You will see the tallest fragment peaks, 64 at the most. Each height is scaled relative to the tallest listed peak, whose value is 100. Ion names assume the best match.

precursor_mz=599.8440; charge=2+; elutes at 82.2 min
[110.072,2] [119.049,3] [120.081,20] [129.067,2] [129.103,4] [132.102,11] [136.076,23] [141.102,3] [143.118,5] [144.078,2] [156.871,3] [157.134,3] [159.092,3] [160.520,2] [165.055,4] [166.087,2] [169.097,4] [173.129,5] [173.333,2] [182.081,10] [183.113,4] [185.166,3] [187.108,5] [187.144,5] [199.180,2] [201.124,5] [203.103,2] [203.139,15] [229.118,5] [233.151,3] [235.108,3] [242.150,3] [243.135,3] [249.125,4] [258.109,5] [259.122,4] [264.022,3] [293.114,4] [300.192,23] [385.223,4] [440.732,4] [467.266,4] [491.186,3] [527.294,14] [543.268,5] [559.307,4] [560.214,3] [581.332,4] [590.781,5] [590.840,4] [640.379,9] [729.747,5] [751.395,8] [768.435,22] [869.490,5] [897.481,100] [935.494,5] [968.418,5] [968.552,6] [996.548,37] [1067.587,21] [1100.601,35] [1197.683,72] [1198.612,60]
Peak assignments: 132.10 -> y1, 203.14 -> y2, 559.31 -> y5, 527.29 -> b4, 640.38 -> b5, 768.44 -> b6, 897.48 -> b7, 996.55 -> b8, 1067.59 -> b9, 440.73 -> b7-NH3²⁺, 869.49 -> a7, 968.55 -> a8, 590.84 -> prec-H2O²⁺
Sequence: RELQLQEVAL, probability 99%
Chemical formula: C52H91N15O17; Precursor mass error: +1.4 ppm; Explained intensity: 38%; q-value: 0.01; Residues whose order the peaks leave open: R1-Q4

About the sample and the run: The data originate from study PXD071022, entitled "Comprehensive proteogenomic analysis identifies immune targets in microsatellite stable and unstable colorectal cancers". This one is from Homo sapiens. The sample: material: primary tumor tissue (colon); clinical group: colorectal adenocarcinoma; extract: HLA class I peptides (W6/32 immunoprecipitation). No protease was used to prepare these peptides. Instrument for these spectra: Orbitrap Ascend.